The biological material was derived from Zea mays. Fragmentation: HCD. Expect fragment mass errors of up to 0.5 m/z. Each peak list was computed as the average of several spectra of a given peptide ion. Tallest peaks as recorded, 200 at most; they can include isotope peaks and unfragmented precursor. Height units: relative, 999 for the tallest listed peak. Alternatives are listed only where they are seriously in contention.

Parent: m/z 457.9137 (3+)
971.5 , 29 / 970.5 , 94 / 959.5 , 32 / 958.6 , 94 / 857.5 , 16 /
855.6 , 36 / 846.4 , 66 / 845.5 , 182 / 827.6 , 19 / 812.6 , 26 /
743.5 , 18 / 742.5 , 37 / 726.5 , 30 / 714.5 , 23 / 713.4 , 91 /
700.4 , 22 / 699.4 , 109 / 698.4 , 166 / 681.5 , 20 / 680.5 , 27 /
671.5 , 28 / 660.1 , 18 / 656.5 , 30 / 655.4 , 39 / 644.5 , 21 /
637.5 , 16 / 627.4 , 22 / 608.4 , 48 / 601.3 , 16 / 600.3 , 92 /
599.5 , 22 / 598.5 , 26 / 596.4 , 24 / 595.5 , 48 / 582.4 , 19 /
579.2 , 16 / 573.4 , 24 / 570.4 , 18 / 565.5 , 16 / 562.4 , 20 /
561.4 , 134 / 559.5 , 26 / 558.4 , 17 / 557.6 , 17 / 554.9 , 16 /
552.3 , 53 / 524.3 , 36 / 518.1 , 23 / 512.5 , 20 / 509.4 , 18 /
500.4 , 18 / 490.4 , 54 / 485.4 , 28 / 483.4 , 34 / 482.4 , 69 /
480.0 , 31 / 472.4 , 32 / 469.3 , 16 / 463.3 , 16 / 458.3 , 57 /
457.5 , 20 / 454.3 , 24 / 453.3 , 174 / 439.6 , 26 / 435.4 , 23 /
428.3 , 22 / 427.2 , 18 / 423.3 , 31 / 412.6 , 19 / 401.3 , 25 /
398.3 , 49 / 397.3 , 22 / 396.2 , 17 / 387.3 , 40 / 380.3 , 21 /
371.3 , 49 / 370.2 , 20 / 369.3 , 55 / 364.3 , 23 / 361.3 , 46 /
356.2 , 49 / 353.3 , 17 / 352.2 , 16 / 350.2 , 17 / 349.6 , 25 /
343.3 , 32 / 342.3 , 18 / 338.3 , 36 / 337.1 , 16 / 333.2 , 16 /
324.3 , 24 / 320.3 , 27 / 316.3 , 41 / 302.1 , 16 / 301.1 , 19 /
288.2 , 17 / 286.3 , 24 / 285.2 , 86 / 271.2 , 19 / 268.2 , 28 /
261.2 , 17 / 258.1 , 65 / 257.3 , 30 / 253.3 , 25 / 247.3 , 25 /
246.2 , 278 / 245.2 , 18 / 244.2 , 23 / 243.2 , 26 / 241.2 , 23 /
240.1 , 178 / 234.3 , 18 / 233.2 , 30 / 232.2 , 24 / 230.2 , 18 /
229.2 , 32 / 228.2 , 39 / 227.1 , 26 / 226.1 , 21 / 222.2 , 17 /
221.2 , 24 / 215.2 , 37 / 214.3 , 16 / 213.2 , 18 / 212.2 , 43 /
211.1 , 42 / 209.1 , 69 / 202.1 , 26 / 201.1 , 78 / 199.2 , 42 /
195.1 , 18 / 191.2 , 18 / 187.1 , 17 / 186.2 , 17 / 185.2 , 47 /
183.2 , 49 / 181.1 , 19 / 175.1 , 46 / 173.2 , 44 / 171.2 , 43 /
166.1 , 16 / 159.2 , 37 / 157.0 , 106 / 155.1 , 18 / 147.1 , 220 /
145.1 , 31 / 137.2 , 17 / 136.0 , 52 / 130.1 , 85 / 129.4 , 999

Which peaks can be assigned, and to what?
147.1: y1 +K
246.2: y2 +V
361.3: y3 +D
490.4: y4 +E
561.4: y5 +A
698.4: y6 +H
845.5: y7 +F
958.6: y8 +L
157.0: b2 +GV
130.1: y1-NH3
343.3: y3-H2O
562.4: y5 isotope
846.4: y7 isotope
959.5: y8 isotope

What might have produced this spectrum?
GVGSILFHAEDVK, 98%